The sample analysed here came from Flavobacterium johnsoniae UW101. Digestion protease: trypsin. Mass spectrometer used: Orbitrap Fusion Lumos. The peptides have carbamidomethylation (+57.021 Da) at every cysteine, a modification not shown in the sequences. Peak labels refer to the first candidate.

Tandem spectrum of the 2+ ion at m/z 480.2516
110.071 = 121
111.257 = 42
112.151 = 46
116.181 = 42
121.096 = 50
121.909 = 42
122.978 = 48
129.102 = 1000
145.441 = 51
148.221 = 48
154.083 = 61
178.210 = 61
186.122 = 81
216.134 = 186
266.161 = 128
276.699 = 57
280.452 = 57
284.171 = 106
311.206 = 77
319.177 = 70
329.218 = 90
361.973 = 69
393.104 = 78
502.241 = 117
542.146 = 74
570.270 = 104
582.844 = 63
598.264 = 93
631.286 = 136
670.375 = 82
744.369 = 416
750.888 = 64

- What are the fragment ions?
  y2 +HK = 284.171, y4 +SM = 502.241, y5 +E = 631.286, y6 +L = 744.369, b2 +SK = 216.134, b3 +L = 329.218, y1-H2O = 129.102, y2-H2O = 266.161, b3-H2O = 311.206, H immonium = 110.071

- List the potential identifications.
  SKLESMHK
How sure: secure, 99%

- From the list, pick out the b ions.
  b2 and b3.